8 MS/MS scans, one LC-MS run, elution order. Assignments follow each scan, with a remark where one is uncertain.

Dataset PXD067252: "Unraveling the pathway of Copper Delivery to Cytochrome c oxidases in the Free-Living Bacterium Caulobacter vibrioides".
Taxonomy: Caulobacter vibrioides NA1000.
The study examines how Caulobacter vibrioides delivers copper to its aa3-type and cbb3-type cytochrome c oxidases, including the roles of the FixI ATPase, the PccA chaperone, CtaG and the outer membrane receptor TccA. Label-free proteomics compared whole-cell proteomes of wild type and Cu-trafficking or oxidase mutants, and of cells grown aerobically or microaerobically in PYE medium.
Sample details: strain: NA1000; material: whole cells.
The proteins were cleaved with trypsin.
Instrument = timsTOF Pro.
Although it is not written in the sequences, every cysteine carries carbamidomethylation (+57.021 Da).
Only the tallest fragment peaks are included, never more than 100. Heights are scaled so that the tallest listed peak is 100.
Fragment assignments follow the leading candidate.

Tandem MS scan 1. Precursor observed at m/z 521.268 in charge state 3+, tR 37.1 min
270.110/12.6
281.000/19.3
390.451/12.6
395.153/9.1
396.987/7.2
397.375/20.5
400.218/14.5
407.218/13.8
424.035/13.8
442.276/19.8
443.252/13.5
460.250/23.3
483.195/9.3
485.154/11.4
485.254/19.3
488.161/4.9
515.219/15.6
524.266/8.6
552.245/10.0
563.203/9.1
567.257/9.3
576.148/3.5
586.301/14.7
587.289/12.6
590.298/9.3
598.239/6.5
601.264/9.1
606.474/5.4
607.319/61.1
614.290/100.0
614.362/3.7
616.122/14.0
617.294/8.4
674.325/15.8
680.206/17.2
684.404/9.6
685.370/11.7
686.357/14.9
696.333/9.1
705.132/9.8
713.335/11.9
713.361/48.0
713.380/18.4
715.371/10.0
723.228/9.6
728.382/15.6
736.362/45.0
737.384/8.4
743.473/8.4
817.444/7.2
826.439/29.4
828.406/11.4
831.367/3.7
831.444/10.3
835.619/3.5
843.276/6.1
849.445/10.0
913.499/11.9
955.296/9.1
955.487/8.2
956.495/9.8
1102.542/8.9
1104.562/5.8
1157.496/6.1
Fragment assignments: y4 at 460.250; y5 +F at 607.319; y6 +E at 736.362; y7 +L at 849.445; b4 at 485.254; b5 +E at 614.290; b6 +V at 713.361; b7 +L at 826.439; b8 +E at 955.487; b9 +F at 1102.542; y5-NH3 at 590.298; y7-H2O at 831.444; y10-H2O(2+) at 587.289; b6-NH3 at 696.333; internal RDNE at 515.219; b8 M+1 at 956.495
Proposed sequence: VRDNEVLEFIGDR (confidence 99%)
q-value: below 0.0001 | Observed mass: 1560.782 Da | Order not fixed by the main ion series: V1-N4, I10-R13

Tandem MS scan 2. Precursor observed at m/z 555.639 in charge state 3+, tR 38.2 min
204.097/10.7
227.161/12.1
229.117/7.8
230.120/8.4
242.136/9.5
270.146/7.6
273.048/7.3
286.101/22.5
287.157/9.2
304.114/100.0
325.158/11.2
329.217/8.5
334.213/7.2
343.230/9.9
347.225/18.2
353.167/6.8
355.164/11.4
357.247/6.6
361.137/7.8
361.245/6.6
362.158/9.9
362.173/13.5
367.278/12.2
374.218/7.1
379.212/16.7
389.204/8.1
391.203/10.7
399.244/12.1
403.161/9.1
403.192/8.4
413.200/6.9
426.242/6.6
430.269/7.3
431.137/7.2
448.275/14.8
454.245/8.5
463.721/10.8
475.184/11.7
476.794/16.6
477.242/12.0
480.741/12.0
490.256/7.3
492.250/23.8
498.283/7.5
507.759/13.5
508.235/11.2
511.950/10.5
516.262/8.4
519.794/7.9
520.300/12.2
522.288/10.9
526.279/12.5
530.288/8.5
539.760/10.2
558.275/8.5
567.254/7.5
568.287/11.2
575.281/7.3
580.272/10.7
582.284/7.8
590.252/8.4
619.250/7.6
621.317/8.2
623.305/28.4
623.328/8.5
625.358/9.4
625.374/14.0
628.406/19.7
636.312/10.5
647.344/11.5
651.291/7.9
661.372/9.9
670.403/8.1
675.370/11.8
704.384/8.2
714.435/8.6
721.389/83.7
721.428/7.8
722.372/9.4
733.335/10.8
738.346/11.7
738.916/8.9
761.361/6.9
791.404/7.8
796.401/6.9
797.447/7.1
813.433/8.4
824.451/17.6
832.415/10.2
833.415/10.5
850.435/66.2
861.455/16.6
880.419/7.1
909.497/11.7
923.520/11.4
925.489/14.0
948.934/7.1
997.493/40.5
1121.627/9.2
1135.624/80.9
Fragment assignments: y3 +LSK at 347.225; y6 +PLA at 628.406; y8 +CH at 925.489; y9(2+) +L at 519.794; y10 +P at 1135.624; y13(2+) +DLI at 738.916; b3 +TSD at 304.114; b5 +LI at 530.288; y3-H2O at 329.217; y8-H2O(2+) at 454.245; b3-H2O at 286.101; internal PLCH at 508.235
Proposed sequence: TSDLIPLCHPLALSK (confidence 99%)
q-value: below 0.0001 | Observed mass: 1663.895 Da | Order not fixed by the main ion series: T1-S2, C8-H9, P10-A12, L13-K15

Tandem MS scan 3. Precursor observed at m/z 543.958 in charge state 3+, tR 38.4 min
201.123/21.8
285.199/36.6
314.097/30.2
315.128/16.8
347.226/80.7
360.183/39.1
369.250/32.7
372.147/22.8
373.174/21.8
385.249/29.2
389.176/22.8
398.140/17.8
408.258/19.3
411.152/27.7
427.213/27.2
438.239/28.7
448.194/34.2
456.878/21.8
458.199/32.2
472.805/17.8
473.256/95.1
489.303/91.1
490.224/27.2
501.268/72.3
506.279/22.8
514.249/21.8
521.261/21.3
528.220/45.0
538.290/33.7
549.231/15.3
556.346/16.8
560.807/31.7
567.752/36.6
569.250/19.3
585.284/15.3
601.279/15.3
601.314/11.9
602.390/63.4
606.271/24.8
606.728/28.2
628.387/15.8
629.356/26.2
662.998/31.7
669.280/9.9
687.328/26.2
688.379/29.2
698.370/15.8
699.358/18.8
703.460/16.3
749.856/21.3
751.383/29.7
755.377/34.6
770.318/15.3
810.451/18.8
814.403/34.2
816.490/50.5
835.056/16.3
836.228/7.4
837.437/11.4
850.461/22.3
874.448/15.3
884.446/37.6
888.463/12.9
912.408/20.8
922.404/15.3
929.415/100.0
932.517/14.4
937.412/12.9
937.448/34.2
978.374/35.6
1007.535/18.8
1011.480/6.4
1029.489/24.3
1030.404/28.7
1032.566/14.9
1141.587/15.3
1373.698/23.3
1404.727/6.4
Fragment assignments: y3 +ISK at 347.226; y5 +AA at 489.303; y6 +L at 602.390; y8 +DV at 816.490; y10 +TD at 1032.566; b4 at 501.268; b6 +PT at 699.358; b7 +D at 814.403; b8 +D at 929.415; b10 +VL at 1141.587; y4-NH3(2+) at 201.123; b8-NH3 at 912.408; b9-NH3 at 1011.480; a3 at 360.183; precursor-NH3(3+) at 538.290; internal LAAI at 369.250
Proposed sequence: RACLPTDDVLAAISK (confidence 99%)
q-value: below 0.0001 | Observed mass: 1628.852 Da | Order not fixed by the main ion series: R1-L4, I13-K15

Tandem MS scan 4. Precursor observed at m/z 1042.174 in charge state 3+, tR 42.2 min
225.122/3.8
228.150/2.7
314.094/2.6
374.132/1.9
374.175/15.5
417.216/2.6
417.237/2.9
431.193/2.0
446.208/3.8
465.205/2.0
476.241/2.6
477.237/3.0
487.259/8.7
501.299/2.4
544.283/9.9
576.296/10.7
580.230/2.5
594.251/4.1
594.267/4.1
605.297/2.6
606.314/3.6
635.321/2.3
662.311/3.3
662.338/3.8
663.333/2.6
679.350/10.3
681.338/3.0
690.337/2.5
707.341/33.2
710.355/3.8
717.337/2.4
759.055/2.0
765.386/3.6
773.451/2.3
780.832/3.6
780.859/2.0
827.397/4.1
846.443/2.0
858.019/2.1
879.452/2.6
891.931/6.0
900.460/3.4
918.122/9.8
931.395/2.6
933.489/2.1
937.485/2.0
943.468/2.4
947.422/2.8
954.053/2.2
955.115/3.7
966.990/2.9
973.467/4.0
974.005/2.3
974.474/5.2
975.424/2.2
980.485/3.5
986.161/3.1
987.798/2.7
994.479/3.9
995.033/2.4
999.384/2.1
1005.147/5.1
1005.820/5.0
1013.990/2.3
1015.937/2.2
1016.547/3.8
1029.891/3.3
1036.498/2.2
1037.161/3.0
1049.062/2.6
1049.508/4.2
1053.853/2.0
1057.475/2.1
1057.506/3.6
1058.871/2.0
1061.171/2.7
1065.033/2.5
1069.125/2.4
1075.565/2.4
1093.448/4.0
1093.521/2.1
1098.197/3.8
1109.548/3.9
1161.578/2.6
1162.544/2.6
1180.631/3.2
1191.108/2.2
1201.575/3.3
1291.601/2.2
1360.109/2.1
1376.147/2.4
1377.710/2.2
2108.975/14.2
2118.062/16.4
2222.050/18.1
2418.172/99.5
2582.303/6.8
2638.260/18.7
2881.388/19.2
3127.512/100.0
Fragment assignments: y4 at 476.241; y12(2+) at 606.314; y14(2+) +GG at 663.333; y17(2+) +NVD at 827.397; y18(2+) +E at 891.931; y19(2+) +Y at 973.467; y20 +Y at 2108.975; y21 +L at 2222.050; y23 +PV at 2418.172; y25 +GY at 2638.260; y26(2+) +L at 1376.147; b3 +LME at 374.175; b4 +L at 487.259; b5 +G at 544.283; b6 +Y at 707.341; b9 +PVL at 1016.547; y11-NH3 at 1057.506; a6 at 679.350; precursor-NH3(3+) at 1036.498; internal GYPV at 417.216; internal MELG at 431.193; internal PVLYYE at 765.386
Proposed sequence: LMELGYPVLYYENVDGGHAASANLAETAR (confidence 90%)
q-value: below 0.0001 | Observed mass: 3123.500 Da | Order not fixed by the main ion series: L1-E3, P7-V8, N13-D15, H18-A25, E26-R29

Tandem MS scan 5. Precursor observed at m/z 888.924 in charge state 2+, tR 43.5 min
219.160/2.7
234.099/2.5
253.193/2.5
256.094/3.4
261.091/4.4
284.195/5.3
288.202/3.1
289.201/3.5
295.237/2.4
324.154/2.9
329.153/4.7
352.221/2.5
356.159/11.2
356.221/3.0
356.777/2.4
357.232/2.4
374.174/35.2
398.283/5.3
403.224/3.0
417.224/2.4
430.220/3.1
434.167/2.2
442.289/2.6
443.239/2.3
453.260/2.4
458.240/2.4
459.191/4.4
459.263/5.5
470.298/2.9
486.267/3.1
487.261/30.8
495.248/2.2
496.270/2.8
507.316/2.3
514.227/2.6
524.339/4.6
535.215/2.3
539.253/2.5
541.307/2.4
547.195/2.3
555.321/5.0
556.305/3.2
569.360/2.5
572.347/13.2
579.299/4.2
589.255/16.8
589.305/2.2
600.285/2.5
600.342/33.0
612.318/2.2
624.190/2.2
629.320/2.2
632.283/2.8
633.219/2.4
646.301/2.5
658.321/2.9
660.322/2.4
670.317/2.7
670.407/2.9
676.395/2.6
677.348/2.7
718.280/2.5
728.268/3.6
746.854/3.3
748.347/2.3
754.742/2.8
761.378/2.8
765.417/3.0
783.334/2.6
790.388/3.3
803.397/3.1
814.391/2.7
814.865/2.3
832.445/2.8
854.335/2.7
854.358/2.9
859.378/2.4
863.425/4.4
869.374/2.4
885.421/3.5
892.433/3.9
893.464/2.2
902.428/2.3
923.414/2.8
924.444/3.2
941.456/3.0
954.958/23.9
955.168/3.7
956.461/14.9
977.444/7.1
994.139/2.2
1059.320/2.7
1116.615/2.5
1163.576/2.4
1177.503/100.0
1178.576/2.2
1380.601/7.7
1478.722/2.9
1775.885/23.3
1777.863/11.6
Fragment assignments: y5 at 579.299; y7 +CD at 854.358; y10 +PPE at 1177.503; y10(2+) at 589.255; b2 +EM at 261.091; b3 +I at 374.174; b4 +L at 487.261; b5 +L at 600.342; b3-H2O at 356.159; a4 at 459.263; a5 at 572.347; internal PPE at 324.154
Proposed sequence: EMILLPPECDFGPMK (confidence 90%)
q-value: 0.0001 | Observed mass: 1775.833 Da | Order not fixed by the main ion series: E1-M2, P6-E8, C9-D10, F11-K15

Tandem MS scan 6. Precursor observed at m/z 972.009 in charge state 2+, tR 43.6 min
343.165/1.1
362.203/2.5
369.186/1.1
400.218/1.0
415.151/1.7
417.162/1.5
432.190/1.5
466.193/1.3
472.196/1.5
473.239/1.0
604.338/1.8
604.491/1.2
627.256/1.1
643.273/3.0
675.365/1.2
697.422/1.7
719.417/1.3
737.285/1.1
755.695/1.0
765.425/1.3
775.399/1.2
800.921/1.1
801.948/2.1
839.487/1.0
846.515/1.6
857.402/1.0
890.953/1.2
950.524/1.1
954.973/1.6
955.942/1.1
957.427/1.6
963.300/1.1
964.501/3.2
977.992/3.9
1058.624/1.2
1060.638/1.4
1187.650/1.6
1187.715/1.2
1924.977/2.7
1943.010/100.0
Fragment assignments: y4 at 362.203; y6 +IE at 604.338; y11 at 1058.624; y12 +E at 1187.650; y15(2+) +NDL at 765.425; y16(2+) +A at 800.921; b3 +DLN at 343.165; b6 +AND at 643.273; y5-H2O at 473.239; precursor at 1943.010
Proposed sequence: DLNANDLEAAAKIIEGSAK (confidence 45%); or DLNANDIEAAAKIIEGSAK (confidence 45%)
I/L variants: identical fragment masses.
Observed mass: 1942.003 Da

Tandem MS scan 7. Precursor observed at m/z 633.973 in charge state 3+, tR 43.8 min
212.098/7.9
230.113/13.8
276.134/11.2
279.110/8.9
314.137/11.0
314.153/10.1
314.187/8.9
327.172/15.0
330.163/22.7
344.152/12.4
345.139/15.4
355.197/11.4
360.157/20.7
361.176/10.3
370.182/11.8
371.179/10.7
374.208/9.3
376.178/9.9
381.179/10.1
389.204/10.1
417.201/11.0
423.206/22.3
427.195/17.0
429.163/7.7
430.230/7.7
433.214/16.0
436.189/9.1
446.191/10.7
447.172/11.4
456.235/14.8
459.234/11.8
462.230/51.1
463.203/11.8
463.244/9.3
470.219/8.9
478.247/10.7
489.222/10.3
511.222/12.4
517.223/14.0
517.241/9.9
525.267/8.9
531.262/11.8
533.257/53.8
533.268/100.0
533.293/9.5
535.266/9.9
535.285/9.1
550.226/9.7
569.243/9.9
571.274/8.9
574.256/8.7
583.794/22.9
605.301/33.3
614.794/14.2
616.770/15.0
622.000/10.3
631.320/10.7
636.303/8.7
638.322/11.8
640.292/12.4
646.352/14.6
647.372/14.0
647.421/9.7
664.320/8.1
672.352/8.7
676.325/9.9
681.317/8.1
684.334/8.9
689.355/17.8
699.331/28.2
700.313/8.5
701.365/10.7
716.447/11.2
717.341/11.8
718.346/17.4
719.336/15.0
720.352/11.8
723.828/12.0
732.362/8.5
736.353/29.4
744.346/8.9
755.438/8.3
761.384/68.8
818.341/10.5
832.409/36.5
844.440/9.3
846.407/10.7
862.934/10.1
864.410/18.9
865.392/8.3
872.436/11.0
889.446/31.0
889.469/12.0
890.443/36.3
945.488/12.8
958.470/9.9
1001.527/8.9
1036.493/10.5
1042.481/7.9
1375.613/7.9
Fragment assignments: y3 +ADR at 361.176; y4 +T at 462.230; y5 +A at 533.268; y6 +L at 646.352; y7 +D at 761.384; y8 +A at 832.409; y9 +G at 889.446; y10 +F at 1036.493; b2 +TQ at 230.113; b4 +TD at 446.191; b7 +LSA at 717.341; b8 +F at 864.410; y3-NH3 at 344.152; y7-NH3 at 744.346; b3-NH3 at 314.137; b4-NH3 at 429.163; b7-H2O at 699.331; b7-NH3 at 700.313; b8-H2O at 846.407; internal FGA at 276.134; internal TDL at 330.163; internal QTD at 345.139; internal TDLS at 417.201; internal AFFG at 423.206
Proposed sequence: TQTDLSAFFGADLATADR (confidence 99%)
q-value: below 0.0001 | Observed mass: 1898.897 Da | Order not fixed by the main ion series: T1-Q2, T3-D4, L5-A7, A16-R18

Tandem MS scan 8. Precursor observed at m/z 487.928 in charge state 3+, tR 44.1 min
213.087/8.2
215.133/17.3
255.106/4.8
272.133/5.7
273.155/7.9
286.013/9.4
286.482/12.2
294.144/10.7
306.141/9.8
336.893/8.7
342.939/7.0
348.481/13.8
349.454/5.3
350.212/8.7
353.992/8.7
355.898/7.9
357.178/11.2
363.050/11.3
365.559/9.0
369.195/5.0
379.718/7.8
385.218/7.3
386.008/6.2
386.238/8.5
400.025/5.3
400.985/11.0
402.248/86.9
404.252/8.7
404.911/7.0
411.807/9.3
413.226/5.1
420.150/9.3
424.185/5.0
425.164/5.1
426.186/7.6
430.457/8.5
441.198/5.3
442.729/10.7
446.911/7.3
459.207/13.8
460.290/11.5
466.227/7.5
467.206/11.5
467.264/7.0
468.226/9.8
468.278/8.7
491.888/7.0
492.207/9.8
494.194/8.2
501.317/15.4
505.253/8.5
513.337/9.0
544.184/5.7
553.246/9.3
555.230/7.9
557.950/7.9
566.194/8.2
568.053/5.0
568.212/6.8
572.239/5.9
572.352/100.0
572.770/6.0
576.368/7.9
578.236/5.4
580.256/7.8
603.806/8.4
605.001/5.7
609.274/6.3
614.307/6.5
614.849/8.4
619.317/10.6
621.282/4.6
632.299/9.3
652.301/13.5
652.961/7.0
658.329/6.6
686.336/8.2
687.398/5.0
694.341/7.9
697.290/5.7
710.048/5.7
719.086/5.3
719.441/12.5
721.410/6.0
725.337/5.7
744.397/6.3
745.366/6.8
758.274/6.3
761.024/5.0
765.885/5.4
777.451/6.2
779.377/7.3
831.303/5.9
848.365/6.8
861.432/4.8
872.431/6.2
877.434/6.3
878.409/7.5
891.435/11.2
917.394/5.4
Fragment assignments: y3 +LNR at 402.248; y4 +V at 501.317; y5 +A at 572.352; b4 at 459.207; b6 +NL at 686.336; y2-NH3 at 272.133; y3-NH3 at 385.218; y11-NH3(2+) at 614.849; b4-H2O at 441.198; b7-H2O at 725.337; b8-H2O at 872.431; internal LEN at 357.178
Proposed sequence: DTLENLGFAVLNR (confidence 90%)
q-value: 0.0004 | Observed mass: 1460.762 Da | Order not fixed by the main ion series: D1-E4, N5-L6, G7-F8, L11-R13